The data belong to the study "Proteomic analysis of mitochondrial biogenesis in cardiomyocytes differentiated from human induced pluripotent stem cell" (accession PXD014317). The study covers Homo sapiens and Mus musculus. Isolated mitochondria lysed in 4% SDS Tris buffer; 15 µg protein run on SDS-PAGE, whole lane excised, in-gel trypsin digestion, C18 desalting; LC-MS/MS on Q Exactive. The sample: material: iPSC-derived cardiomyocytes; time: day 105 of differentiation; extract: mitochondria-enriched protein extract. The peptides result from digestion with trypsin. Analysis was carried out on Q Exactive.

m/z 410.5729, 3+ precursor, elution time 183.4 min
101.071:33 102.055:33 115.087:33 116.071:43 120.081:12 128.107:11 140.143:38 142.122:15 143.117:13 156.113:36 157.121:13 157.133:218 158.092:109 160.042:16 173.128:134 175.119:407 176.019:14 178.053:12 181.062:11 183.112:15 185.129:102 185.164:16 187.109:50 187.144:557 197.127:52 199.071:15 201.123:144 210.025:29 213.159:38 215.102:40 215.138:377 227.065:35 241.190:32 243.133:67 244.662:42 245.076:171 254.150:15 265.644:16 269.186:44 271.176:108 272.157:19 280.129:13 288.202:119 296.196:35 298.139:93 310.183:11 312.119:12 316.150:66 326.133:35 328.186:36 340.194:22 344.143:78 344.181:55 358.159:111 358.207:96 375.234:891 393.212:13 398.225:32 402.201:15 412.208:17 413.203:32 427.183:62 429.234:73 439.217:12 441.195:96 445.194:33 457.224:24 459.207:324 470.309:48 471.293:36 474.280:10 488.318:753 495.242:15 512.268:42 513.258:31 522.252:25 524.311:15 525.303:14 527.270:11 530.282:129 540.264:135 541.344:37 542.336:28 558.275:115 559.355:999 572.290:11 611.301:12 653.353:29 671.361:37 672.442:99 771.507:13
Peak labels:
175.119: y1
288.202: y2
375.234: y3
488.318: y4
244.662: y4^2
559.355: y5
672.442: y6
771.507: y7
215.138: b2
344.181: b3
459.207: b4
558.275: b5
671.361: b6
158.092: y1-NH3
271.176: y2-NH3
358.207: y3-NH3
470.309: y4-H2O
471.293: y4-NH3
541.344: y5-H2O
197.127: b2-H2O
441.195: b4-H2O
540.264: b5-H2O
653.353: b6-H2O
187.144: a2
530.282: a5
157.133: internal LA-CO
173.128: internal LS-CO
183.112: internal LS-H2O
185.129: internal LA
185.164: internal VL-CO
187.109: internal DV-CO
201.123: internal LS
213.159: internal VL
215.102: internal DV
227.065: internal ED-H2O
243.133: internal LE
245.076: internal ED
254.150: internal ALS-H2O
272.157: internal ALS
326.133: internal EDV-H2O
328.186: internal DVL
344.143: internal EDV
358.159: internal LED
102.055: immonium E
Proposed peptide: TLEDVLALSLR [99%]
Mass error: -4.7 ppm
Intensity explained: 85%
Bond coverage: 9 of 10
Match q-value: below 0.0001
Species: Mus musculus